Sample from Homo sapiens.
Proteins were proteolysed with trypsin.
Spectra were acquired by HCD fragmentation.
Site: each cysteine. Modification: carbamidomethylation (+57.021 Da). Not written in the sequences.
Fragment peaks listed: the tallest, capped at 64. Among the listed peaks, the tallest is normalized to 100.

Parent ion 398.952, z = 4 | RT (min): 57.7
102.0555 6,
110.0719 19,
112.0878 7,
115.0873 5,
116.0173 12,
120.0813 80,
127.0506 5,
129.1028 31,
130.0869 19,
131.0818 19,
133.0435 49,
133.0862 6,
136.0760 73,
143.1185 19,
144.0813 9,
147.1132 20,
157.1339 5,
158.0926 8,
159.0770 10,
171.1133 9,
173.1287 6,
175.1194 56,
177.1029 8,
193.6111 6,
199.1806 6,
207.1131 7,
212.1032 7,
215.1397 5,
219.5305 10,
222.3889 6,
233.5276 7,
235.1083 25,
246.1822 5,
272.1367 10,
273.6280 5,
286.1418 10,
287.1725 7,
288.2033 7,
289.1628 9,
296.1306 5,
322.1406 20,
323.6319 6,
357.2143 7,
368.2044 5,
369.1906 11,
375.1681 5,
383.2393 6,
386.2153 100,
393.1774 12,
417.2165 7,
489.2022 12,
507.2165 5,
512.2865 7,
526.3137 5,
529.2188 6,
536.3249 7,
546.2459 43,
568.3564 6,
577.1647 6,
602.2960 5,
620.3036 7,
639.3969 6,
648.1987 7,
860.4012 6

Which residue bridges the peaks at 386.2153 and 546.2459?
Observed difference: 160.0306. Matching residue: cysteine (C) with carbamidomethylation. Residue mass: 160.0306.

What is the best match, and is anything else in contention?
SAYALGGLGSGICPNR
Assignment confidence: very strong, 99%

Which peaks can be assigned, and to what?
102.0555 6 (unknown),
110.0719 19 (unknown),
112.0878 7 (immonium R-NH3),
115.0873 5 (unknown),
116.0173 12 (unknown),
120.0813 80 (unknown),
127.0506 5 (unknown),
129.1028 31 (unknown),
130.0869 19 (unknown),
131.0818 19 (a2),
133.0435 49 (immonium C(cam)),
133.0862 6 (unknown),
136.0760 73 (immonium Y),
143.1185 19 (internal-LG-CO),
144.0813 9 (unknown),
147.1132 20 (unknown),
157.1339 5 (unknown),
158.0926 8 (y1-NH3),
159.0770 10 (b2),
171.1133 9 (internal-LG),
173.1287 6 (unknown),
175.1194 56 (y1),
177.1029 8 (unknown),
193.6111 6 (y3 2+),
199.1806 6 (unknown),
207.1131 7 (internal-AY-CO),
212.1032 7 (internal-PN),
215.1397 5 (unknown),
219.5305 10 (unknown),
222.3889 6 (unknown),
233.5276 7 (unknown),
235.1083 25 (internal-AY),
246.1822 5 (unknown),
272.1367 10 (y2-NH3),
273.6280 5 (y4 2+),
286.1418 10 (unknown),
287.1725 7 (unknown),
288.2033 7 (unknown),
289.1628 9 (y2),
296.1306 5 (unknown),
322.1406 20 (b3),
323.6319 6 (unknown),
357.2143 7 (unknown),
368.2044 5 (y3-H2O),
369.1906 11 (y3-NH3),
375.1681 5 (b4-H2O),
383.2393 6 (unknown),
386.2153 100 (y3),
393.1774 12 (b4),
417.2165 7 (unknown),
489.2022 12 (unknown),
507.2165 5 (unknown),
512.2865 7 (unknown),
526.3137 5 (unknown),
529.2188 6 (y4-NH3),
536.3249 7 (unknown),
546.2459 43 (y4),
568.3564 6 (unknown),
577.1647 6 (unknown),
602.2960 5 (b7-H2O),
620.3036 7 (b7),
639.3969 6 (unknown),
648.1987 7 (unknown),
860.4012 6 (y8)

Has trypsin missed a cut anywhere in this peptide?
Count: 0.

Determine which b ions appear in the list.
b2, b3, b4 and b7.